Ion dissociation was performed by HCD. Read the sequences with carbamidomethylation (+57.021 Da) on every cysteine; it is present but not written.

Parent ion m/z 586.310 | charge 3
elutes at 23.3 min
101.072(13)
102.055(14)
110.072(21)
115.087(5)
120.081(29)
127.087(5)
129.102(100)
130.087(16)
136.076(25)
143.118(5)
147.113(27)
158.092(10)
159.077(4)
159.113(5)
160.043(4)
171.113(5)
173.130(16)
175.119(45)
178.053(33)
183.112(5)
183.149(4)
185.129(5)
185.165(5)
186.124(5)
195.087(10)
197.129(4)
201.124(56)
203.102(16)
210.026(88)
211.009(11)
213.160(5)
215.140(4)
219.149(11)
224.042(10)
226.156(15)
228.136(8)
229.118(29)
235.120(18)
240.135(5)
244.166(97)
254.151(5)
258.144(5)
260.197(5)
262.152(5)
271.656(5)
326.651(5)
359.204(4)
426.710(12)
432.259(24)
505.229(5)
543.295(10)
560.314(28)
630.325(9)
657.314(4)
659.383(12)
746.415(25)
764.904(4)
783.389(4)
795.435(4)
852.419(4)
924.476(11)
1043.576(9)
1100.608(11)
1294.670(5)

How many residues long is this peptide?
Number of residues: 17.

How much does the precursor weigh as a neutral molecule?
Mass (neutral) 1755.908 Da, computed as (m/z − 1.00728) × 3.

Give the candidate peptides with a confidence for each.
VEPHGHGPSLSVQGLSR
Probability: 0.99
Alternative assignments: none found

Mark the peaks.
y1	175.119
y2	262.152
y4	432.259
y5	560.314
y6	659.383
y7	746.415
y10	1043.576
y11	1100.608
y15(2+)	764.904
b2	229.118
b6	657.314
y1-NH3	158.092
y5-NH3	543.295
y5-H2O(2+)	271.656
b16-NH3(2+)	783.389
a2	201.124
internal GLS-H2O	240.135
internal GLS	258.144
imm Q	101.072
imm E	102.055
imm H	110.072

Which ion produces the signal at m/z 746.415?
m/z: 746.415 | Ion: y7 | Description: the last 7 residues (SVQGLSR), charge 1+

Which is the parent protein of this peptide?
Zinc transporter ZIP3 (SLC39A3, Q9BRY0), residues 148 to 164.

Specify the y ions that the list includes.
y1, y2, y4, y5, y6, y7, y10, y11 and y15.

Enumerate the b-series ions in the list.
b2 and b6.